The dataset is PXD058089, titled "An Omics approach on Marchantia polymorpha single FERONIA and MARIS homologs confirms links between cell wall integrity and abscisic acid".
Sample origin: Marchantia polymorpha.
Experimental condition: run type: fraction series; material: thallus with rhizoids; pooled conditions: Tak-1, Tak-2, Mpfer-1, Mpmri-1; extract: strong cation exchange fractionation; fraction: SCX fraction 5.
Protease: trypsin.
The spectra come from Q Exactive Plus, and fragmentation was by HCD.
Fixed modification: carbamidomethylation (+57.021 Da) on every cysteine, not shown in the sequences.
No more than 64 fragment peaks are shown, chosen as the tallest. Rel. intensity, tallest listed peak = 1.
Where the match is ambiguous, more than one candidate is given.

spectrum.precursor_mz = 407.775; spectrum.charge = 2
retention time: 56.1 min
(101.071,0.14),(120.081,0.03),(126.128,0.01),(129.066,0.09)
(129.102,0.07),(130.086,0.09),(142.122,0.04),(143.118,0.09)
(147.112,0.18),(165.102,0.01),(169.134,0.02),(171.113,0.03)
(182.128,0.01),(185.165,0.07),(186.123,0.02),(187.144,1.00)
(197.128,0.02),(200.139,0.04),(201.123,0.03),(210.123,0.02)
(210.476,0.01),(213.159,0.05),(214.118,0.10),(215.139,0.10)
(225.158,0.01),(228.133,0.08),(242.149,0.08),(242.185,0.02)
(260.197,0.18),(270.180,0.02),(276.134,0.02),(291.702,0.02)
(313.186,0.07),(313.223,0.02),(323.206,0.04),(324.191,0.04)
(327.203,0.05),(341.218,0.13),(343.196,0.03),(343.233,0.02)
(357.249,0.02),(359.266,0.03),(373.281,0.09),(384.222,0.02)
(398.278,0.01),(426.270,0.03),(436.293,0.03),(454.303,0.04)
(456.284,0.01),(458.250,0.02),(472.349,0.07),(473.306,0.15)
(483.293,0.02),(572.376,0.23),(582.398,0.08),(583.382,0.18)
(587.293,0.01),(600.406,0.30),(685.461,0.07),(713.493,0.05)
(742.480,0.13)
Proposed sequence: TIQVLLK
Match confidence: 99%
PTMs: none
Calculated monoisotopic mass: 813.5324 Da
Share of listed intensity explained: 60%
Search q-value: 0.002
Species: Marchantia polymorpha
Precursor neutral mass: 813.535 Da
Fragment ions: 101.071 is Imm-Q, 129.102 is y1-H2O, 130.086 is y1-NH3, 147.112 is y1, 185.165 is internal VL-CO, 187.144 is a2, 197.128 is b2-H2O, 200.139 is internal QV-CO, 213.159 is internal VL, 215.139 is b2, 228.133 is internal QV, 242.185 is y2-H2O, 260.197 is y2, 343.196 is b3, 357.249 is y6²⁺, 373.281 is y3, 454.303 is internal IQVL, 472.349 is y4, 583.382 is y5-NH3, 600.406 is y5, 713.493 is y6
Probably mixed in: AGLVNVLK [z=2] - 129.066 is b2, 242.149 is b3, 341.218 is b4, 359.266 is y3, 473.306 is y4, 572.376 is y5, 685.461 is y6, 742.480 is y7